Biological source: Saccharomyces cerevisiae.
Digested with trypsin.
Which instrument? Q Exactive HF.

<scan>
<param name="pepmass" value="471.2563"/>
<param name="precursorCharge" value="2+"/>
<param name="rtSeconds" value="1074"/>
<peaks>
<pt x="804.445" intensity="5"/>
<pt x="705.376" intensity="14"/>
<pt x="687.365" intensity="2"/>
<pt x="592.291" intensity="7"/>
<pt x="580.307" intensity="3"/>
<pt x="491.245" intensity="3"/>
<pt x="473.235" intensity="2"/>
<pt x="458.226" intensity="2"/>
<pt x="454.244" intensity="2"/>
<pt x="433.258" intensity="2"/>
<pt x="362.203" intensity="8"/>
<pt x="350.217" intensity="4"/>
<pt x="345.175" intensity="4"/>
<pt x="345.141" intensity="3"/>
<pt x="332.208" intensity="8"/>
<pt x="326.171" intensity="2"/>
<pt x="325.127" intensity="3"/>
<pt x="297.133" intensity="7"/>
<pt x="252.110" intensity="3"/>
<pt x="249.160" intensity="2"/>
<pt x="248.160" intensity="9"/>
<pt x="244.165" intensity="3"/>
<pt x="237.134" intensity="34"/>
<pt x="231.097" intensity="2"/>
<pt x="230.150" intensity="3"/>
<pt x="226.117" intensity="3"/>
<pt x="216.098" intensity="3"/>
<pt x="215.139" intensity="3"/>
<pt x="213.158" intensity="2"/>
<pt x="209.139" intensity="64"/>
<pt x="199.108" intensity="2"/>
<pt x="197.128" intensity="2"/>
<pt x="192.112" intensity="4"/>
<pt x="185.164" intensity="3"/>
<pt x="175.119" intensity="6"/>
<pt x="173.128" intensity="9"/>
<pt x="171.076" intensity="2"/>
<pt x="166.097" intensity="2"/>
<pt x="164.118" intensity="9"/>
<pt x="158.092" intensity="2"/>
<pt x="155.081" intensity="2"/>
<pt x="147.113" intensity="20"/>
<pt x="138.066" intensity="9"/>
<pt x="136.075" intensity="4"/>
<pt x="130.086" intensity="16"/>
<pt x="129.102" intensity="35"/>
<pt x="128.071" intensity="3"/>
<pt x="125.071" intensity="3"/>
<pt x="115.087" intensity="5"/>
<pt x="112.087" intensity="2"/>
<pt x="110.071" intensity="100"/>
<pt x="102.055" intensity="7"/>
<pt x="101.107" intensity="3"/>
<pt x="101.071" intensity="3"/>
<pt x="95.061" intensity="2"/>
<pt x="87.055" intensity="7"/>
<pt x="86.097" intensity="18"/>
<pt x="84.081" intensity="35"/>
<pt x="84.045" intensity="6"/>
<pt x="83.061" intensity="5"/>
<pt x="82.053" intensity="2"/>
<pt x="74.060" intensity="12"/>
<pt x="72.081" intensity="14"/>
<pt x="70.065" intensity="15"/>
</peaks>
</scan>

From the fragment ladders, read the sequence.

Precursor m/z 471.2563 at 2+ works out to 940.498 Da neutral mass.

y-ion ladder, read starting at the C-terminus, from H2O plus a proton (19.018):
y1 147.113: +128.095 = K
y2 248.160: +101.047 = T
y3 362.203: +114.043 = N
y4 491.245: +129.042 = E
y5 592.291: +101.046 = T
y6 705.376: +113.085 = L/I
y7 804.445: +99.069 = V
Beyond the last y ion, up to the whole peptide (MH+): 137.06 = H

Take a proton (1.007) as the start and read the b series from the N-terminus:
b2 237.134: +236.127 = possibly H + V (order not shown)
b3 350.217: +113.083 = L/I
b5 580.307: +230.090 = possibly E + T, or M + V (order not shown)
Last b -> MH+ - H2O (whole peptide): 343.19 = a gap of unknown composition

Match: HVITENTK, calculated mass 940.498 Da. The masses do not tell L from I, so that choice is not read from the ladders.

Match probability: 0.99
Explained peaks: 72.081 [immonium V], 74.060 [immonium T], 84.045 [immonium E-H2O], 84.081 [immonium K-NH3], 86.097 [immonium L/I], 87.055 [immonium N], 101.107 [immonium K], 102.055 [immonium E], 110.071 [immonium H], 129.102 [y1-H2O], 130.086 [y1-NH3], 147.113 [y1], 185.164 [int. VI-CO], 197.128 [int. IT-H2O], 209.139 [a2], 213.158 [int. VI], 215.139 [int. IT], 216.098 [int. NT], 230.150 [y2-H2O], 231.097 [int. TE], 237.134 [b2], 248.160 [y2], 332.208 [b3-H2O], 345.141 [int. TEN], 345.175 [y3-NH3], 350.217 [b3], 362.203 [y3], 433.258 [b4-H2O], 458.226 [int. ITEN], 473.235 [y4-H2O], 491.245 [y4], 580.307 [b5], 592.291 [y5], 687.365 [y6-H2O], 705.376 [y6], 804.445 [y7]